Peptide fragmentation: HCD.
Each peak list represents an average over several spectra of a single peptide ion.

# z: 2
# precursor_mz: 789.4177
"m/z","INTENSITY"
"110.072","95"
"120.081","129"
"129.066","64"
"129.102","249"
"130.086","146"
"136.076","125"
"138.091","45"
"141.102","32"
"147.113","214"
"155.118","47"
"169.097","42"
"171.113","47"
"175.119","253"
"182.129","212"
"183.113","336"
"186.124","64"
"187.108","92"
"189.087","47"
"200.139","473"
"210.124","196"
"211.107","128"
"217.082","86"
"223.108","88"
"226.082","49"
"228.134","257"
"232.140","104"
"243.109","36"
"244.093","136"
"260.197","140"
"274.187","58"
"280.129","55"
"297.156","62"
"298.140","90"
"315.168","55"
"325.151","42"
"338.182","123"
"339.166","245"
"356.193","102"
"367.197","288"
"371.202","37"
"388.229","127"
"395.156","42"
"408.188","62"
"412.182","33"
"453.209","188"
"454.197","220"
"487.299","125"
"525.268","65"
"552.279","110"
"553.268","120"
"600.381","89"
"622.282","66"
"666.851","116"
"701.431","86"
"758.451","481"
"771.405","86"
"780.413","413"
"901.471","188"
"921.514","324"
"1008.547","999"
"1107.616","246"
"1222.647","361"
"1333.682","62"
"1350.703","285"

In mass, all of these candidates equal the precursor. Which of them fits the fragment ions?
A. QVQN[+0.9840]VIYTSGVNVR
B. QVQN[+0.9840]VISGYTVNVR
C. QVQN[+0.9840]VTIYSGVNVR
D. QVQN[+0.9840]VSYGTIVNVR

D; QVQN[+0.9840]VSYGTIVNVR. Matched b and y ions: 10 for A, 10 for B, 10 for C and 14 for D.

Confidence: 99%
Fragment assignments: 136.076 = immonium Y; 169.097 = int VS-H2O; 175.119 = y(1)+; 187.108 = int VS; 200.139 = a(2)+; 210.124 = b(2)-H2O+; 211.107 = b(2)-NH3+; 228.134 = b(2)+; 244.093 = int QN[+0.9840]; 274.187 = y(2)+; 338.182 = b(3)-H2O+; 339.166 = b(3)-NH3+; 356.193 = b(3)+; 371.202 = y(3)-NH3+; 388.229 = y(3)+; 453.209 = b(4)-H2O+; 454.197 = b(4)-NH3+; 487.299 = y(4)+; 552.279 = b(5)-H2O+; 600.381 = y(5)+; 666.851 = y(12)-H2O++; 701.431 = y(6)+; 758.451 = y(7)+; 780.413 = precursor-H2O++; 921.514 = y(8)+; 1008.547 = y(9)+; 1107.616 = y(10)+; 1222.647 = y(11)+; 1333.682 = y(12)-NH3+; 1350.703 = y(12)+